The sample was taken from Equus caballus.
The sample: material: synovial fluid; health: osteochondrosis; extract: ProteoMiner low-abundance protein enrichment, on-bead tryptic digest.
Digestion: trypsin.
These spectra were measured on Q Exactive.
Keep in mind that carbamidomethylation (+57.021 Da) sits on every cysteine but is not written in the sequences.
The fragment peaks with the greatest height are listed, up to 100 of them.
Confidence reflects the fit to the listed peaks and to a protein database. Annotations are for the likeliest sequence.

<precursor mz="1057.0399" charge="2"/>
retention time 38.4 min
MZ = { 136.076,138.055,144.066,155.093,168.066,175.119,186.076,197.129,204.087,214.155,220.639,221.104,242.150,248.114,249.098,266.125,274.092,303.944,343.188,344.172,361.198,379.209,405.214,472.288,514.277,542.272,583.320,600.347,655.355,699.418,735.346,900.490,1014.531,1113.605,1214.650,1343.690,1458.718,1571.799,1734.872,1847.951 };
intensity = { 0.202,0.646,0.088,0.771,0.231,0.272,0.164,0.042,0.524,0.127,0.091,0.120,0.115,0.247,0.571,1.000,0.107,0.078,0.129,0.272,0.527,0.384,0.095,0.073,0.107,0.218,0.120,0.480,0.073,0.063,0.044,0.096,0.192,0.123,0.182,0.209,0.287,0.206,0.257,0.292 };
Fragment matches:
175.119  y1 +R
600.347  y5
699.418  y6 +V
900.490  y8 +SN
1014.531  y9 +N
1113.605  y10 +V
1214.650  y11 +T
1343.690  y12 +E
1458.718  y13 +D
1571.799  y14 +I
1734.872  y15 +Y
1847.951  y16 +L
266.125  b2 +HQ
379.209  b3 +L
542.272  b4 +Y
655.355  b5 +I
583.320  y5-NH3
248.114  b2-H2O
249.098  b2-NH3
361.198  b3-H2O
514.277  a4
197.129  int. VP
214.155  int. QL-CO
242.150  int. QL
405.214  int. QLY
136.076  imm. Y
Interpretation: HQLYIDETVNSNVPTNIR, confident, 99%
Mods: none | Calculated mass: 2112.0600 Da | Explained intensity: 66% | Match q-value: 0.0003 | From protein: Fibrinogen beta chain (FGB, F6PH38) | Residues: 183-200 | Organism: Equus caballus | Neutral mass: 2112.065 Da | Order not shown by the fragments: H1-Q2, S11-N12, P14-I17